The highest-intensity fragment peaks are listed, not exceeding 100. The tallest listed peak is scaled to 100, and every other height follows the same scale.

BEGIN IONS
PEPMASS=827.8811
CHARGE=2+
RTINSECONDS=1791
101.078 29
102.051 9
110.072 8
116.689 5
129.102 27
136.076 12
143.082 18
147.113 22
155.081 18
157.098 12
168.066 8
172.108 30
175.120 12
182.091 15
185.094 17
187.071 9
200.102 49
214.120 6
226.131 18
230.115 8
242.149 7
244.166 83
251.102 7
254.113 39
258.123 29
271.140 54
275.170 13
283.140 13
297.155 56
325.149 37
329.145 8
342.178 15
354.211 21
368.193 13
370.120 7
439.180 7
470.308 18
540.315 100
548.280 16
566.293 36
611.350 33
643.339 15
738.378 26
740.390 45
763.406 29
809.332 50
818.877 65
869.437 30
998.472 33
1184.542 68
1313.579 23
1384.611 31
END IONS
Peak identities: 147.113 = y1 | 244.166 = y2 | 540.315 = y5 | 611.350 = y6 | 740.390 = y7 | 869.437 = y8 | 998.472 = y9 | 1184.542 = y11 | 1313.579 = y12 | 1384.611 = y13 | 200.102 = b2 | 271.140 = b3 | 342.178 = b4 | 129.102 = y1-H2O | 354.211 = y3-H2O | 182.091 = b2-H2O | 254.113 = b3-NH3 | 325.149 = b4-NH3 | 172.108 = a2 | 818.877 = parent-H2O^2+ | 143.082 = int. AA | 187.071 = int. EG | 214.120 = int. AAA | 297.155 = int. PAQ | 329.145 = int. AAEG | 368.193 = int. APAQ
Top hit: QAAAEGEEEEAPAQPK (0.99)
Chemical formula: C68H107N19O29; Theoretical neutral mass: 1653.7482 Da; Mass error: -0.3 ppm; Bond coverage: 11 of 15; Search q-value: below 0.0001; Organism: Gallus gallus; Stretches of unproven order: Q1-A2, G6-E7, P12-Q14

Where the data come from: Organism(s): Gallus gallus. Spleen homogenized in SDS buffer, FASP digestion with trypsin/LysC after TCEP reduction and MMTS alkylation; nanoAcquity UPLC RP-18 160 min gradient, Q Exactive, data-dependent top-12 MS/MS, label-free quantification. Proteolytic enzyme: trypsin. Data acquired on Q Exactive.